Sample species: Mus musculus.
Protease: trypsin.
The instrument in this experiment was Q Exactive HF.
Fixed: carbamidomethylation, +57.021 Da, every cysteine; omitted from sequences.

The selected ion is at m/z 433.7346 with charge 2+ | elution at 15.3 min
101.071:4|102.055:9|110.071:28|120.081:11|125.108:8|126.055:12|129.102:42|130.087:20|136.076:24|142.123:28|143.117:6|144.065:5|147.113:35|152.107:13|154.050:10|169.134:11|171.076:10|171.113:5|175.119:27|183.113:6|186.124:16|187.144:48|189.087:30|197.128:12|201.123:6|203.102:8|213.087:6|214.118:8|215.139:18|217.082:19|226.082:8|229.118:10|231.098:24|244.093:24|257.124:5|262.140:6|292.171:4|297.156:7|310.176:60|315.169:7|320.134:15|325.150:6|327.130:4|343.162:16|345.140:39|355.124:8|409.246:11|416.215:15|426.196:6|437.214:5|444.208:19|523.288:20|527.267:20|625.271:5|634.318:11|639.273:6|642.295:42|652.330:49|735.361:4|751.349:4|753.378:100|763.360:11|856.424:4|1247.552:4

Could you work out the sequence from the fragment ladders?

For the precursor at m/z 433.7346 in charge state 2+, the neutral mass is 865.455 Da.

y series, C-terminal residue first, counted from water plus a proton (19.018):
y1 147.113: +128.095 = K
y2 310.176: +163.063 = Y
y3 409.246: +99.070 = V
y4 523.288: +114.042 = N
y5 652.330: +129.042 = E
y6 753.378: +101.048 = T
The gap from the last y ion to the whole peptide (MH+) is 113.08, which corresponds to L/I

Result: LTENVYK, 865.455 Da (calculated). The masses do not tell L from I, so that choice is not read from the ladders.

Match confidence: secure, 99%
Fragment assignments: 147.113 y1+, 310.176 y2+, 409.246 y3+, 523.288 y4+, 652.330 y5+, 753.378 y6+, 215.139 b2+, 129.102 y1-H2O+, 130.087 y1-NH3+, 634.318 y5-H2O+, 735.361 y6-H2O+, 197.128 b2-H2O+, 187.144 a2+, 325.150 int. ENV-H2O, 327.130 int. TEN-H2O, 343.162 int. ENV, 345.140 int. TEN, 444.208 int. TENV, 102.055 immonium E, 136.076 immonium Y